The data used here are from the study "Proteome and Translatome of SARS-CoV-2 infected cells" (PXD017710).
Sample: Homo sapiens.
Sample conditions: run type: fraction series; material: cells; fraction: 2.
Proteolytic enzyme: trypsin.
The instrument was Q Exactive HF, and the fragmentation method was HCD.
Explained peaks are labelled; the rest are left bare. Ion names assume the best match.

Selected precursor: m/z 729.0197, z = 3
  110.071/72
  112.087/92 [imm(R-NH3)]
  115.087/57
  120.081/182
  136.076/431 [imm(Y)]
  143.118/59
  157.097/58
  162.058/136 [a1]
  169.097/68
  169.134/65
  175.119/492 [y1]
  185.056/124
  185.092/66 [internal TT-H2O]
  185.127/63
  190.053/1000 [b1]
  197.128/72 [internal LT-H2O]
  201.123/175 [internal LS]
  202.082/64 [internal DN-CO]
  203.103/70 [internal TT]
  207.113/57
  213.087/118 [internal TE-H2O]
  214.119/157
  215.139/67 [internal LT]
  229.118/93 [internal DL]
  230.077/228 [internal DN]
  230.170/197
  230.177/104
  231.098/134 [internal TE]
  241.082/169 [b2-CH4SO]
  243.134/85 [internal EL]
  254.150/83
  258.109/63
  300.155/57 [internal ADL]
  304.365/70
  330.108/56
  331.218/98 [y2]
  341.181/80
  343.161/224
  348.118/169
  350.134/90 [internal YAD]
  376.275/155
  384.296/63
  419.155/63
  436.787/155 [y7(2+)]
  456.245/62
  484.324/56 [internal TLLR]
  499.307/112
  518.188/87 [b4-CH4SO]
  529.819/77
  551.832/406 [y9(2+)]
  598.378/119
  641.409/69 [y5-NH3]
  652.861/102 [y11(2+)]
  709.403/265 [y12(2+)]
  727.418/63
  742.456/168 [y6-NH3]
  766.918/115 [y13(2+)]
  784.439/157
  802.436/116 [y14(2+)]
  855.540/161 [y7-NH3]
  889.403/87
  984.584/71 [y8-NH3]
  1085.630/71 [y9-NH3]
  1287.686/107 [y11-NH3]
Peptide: (+42.01)-M(+15.99)DNYADLSDTELTTLLRR, near certain, 99%
Modifications: acetylation on the N-terminus and oxidation on M1 | Calculated mass: 2184.0369 Da | Error: +0.2 ppm | Share of listed intensity explained: 66% | Precursor neutral mass: 2184.037 Da | Order not fixed by the main ion series: D2-Y4, S8-D9, T10-E11, L12-L16